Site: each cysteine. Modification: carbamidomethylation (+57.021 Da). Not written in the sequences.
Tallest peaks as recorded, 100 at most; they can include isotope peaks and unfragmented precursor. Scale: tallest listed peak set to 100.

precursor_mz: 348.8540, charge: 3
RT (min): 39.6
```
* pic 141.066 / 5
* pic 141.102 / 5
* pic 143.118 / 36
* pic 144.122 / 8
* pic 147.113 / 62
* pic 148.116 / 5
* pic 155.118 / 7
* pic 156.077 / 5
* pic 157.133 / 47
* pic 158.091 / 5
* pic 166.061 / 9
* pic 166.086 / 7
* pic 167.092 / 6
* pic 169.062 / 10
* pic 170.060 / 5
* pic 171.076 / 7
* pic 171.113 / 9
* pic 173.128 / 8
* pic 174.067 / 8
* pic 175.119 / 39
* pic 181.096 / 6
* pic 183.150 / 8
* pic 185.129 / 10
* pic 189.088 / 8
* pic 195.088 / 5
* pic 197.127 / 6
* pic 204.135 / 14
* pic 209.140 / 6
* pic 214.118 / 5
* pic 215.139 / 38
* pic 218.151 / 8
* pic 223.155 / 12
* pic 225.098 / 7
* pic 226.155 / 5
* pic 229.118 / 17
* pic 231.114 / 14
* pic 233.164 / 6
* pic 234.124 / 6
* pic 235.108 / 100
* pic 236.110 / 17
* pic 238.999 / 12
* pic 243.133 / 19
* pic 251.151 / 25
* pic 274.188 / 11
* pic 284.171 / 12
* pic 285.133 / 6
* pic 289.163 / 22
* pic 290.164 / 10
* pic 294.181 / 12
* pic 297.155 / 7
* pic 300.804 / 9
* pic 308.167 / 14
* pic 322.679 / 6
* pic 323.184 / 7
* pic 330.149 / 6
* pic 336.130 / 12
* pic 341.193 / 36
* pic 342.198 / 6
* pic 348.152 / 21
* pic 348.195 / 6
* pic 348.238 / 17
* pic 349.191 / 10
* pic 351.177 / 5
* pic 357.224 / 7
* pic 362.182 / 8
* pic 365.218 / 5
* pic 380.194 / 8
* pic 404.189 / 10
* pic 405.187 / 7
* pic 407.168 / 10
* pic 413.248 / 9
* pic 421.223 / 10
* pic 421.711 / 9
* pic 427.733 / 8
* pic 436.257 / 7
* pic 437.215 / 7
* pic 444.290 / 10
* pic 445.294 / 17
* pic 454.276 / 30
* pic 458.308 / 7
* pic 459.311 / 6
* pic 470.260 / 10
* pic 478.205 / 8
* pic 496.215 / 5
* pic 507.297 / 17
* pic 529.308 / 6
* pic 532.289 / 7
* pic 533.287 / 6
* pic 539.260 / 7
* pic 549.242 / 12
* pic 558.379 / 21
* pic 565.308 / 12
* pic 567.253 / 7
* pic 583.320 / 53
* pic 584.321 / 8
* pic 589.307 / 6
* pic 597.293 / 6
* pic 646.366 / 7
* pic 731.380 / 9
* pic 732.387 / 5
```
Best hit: ALESHAAAFK
Assignment confidence: confident
Theoretical neutral mass: 1043.5400 Da; Mass error: +0.2 ppm; Intensity explained: 15%; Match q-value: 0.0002; Taxon: Rattus norvegicus; Precursor neutral mass: 1043.540 Da; Order not fixed by the main ion series: A1-L2
Peak identities: y1 (147.113) | y1+i (148.116) | a2 (157.133) | b2 (185.129) | y2 (294.181) | y6^2 (322.679) | y3 (365.218) | y8-18^2 (421.711) | y4 (436.257) | y5 (507.297) | y7 (731.380) | y7+i (732.387)

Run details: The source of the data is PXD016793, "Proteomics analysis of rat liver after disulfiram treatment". Organism(s): Rattus norvegicus. Conditions of this sample: strain: Sprague-Dawley; material: liver; treatment: none (standard diet alone); dose: 0 mg/kg body weight; medium: standard diet; time: 12 weeks. The proteins were cleaved with trypsin. Instrument and fragmentation method: Q Exactive, HCD.